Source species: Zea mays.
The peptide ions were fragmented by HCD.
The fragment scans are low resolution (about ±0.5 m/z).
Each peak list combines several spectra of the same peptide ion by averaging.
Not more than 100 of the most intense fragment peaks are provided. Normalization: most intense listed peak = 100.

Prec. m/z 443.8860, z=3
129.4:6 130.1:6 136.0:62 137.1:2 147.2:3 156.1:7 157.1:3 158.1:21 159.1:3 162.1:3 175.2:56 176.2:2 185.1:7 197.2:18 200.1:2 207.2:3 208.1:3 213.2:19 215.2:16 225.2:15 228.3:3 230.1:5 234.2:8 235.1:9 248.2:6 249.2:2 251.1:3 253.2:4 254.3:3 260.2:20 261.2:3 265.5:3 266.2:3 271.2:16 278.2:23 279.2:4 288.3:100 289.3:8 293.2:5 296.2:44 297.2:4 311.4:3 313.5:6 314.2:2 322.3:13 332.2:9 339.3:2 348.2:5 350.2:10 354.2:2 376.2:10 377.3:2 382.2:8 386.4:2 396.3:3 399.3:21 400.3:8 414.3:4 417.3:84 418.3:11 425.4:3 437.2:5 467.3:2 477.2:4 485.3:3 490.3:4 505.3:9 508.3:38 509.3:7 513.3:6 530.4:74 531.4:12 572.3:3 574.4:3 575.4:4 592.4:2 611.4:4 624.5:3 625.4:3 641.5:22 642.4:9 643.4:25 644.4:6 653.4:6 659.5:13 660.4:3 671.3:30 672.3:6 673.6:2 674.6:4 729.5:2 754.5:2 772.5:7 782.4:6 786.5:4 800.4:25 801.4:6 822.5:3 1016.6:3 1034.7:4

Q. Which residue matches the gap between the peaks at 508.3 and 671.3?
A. Gap of 163.0 observed, consistent with residue mass 163.1 for tyrosine (Y).

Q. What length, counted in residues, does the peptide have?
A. The peptide is 11 residues long.

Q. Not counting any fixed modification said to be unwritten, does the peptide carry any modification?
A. The answer is no.

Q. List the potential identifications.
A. ASHPDYEIELR [very high]

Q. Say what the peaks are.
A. y1 175.2, y2 288.3, y3 417.3, y4 530.4, y5 659.5, y6 822.5, y8 1034.7, b3 296.2, b4^2 197.2, b5 508.3, b6 671.3, b7 800.4, y1-NH3 158.1, y2-NH3 271.2, y3-H2O 399.3, y5-H2O 641.5, b3-H2O 278.2, b6-H2O 653.4, b7-H2O 782.4, imm Y 136.0, y3 isotope 418.3, b5 isotope 509.3, y4 isotope 531.4, y5-H2O isotope 642.4, y5 isotope 660.4, b6 isotope 672.3, b7 isotope 801.4

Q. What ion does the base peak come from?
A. The signal at m/z 288.3 is annotated y2: the last 2 residues (LR), charge 1+.

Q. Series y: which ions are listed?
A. y1, y2, y3, y4, y5, y6 and y8.